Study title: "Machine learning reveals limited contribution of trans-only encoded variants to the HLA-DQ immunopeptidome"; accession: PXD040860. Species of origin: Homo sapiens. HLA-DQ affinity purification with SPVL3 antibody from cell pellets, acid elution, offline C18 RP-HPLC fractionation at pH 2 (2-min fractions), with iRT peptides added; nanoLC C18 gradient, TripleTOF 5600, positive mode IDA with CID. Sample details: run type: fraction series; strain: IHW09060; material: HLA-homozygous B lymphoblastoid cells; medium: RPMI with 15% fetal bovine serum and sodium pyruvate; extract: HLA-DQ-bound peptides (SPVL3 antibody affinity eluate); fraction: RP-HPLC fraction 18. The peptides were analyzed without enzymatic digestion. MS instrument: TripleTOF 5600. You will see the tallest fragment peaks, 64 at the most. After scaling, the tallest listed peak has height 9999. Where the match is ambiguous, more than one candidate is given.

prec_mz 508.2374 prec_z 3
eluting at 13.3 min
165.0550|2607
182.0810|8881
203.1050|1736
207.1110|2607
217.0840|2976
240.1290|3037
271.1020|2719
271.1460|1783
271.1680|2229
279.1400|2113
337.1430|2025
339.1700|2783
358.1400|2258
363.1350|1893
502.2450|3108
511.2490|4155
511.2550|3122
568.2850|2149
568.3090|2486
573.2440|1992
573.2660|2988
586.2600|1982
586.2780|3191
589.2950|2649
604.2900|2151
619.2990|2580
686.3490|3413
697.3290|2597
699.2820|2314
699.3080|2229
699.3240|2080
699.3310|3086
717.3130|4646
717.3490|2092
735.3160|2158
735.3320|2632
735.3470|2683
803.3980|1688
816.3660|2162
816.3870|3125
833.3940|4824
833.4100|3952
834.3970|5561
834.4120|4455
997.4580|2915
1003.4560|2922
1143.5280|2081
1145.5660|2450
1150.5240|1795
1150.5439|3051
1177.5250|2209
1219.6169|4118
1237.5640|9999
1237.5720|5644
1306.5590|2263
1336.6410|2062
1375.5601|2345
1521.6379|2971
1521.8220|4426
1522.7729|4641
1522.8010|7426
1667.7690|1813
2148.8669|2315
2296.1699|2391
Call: EGVSETSFLSKSDH, almost certain
Molecular formula: C64H99N17O26
Backbone bonds with an ion: 10 of 13
Observed mass: 1521.690 Da
Annotated peaks: 271.1020 -> y2 | 358.1400 -> y3 | 502.2450 -> p-H2O 3+ | 511.2490 -> y9 2+ | 573.2660 -> y5 | 619.2990 -> y11 2+ | 686.3490 -> y6 | 697.3290 -> y13 2+ | 816.3870 -> y7-NH3 | 833.4100 -> y7 | 1003.4560 -> y9-H2O | 1150.5439 -> y10 | 1237.5720 -> y11 | 1336.6410 -> y12